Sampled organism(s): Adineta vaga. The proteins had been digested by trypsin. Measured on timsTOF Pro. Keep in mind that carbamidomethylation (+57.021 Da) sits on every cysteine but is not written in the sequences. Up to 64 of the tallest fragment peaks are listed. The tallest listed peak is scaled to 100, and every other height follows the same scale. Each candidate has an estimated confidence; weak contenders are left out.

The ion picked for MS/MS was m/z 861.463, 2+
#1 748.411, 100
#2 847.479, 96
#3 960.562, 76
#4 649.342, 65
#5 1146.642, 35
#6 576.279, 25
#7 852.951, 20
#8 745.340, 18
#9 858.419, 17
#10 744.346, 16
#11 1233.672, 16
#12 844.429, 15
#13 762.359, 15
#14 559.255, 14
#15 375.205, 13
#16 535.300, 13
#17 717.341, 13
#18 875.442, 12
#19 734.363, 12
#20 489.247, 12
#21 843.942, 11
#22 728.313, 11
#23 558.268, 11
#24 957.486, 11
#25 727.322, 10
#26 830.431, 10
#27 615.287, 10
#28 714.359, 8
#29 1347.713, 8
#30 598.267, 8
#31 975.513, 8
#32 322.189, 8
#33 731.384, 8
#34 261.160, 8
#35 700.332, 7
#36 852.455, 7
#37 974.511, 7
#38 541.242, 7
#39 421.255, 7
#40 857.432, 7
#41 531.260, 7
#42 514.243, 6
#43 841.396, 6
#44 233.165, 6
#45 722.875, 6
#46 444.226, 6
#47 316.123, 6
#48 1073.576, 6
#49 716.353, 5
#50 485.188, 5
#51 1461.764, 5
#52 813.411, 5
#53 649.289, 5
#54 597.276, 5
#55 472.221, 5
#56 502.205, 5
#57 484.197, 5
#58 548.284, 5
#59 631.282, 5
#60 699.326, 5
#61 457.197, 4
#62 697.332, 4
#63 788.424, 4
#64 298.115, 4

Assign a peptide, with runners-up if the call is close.
FINNSWLVVNNVFR
Posterior probability: 99%

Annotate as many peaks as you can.
| m/z | ion |
|---|---|
| 748.411 | y6+ |
| 847.479 | y7+ |
| 960.562 | y8+ |
| 649.342 | y5+ |
| 1146.642 | y9+ |
| 576.279 | b5+ |
| 852.951 | precursor-NH3++ |
| 858.419 | b7-NH3+ |
| 744.346 | b6-H2O+ |
| 1233.672 | y10+ |
| 762.359 | b6+ |
| 559.255 | b5-NH3+ |
| 375.205 | b3+ |
| 535.300 | y4+ |
| 875.442 | b7+ |
| 734.363 | a6+ |
| 489.247 | b4+ |
| 558.268 | b5-H2O+ |
| 957.486 | b8-NH3+ |
| 1347.713 | y11+ |
| 975.513 | b8+ 13C |
| 322.189 | y2+ |
| 731.384 | y12++ |
| 261.160 | b2+ |
| 852.455 | precursor-H2O++ |
| 974.511 | b8+ |
| 421.255 | y3+ |
| 857.432 | b7-H2O+ |
| 233.165 | a2+ |
| 722.875 | y12-NH3++ |
| 316.123 | int NNS |
| 1073.576 | b9+ |
| 1461.764 | y12+ |
| 472.221 | b4-NH3+ |
| 502.205 | int NNSW |
| 548.284 | a5+ |
| 298.115 | int NNS-H2O |

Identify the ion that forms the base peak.
Ion: y6+. m/z: 748.411. Corresponds to the last 6 residues (VNNVFR), charge 1+.

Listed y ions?
y2, y3, y4, y5, y6, y7, y8, y9, y10, y11 and y12.

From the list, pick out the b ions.
b2, b3, b4, b5, b6, b7, b8 and b9.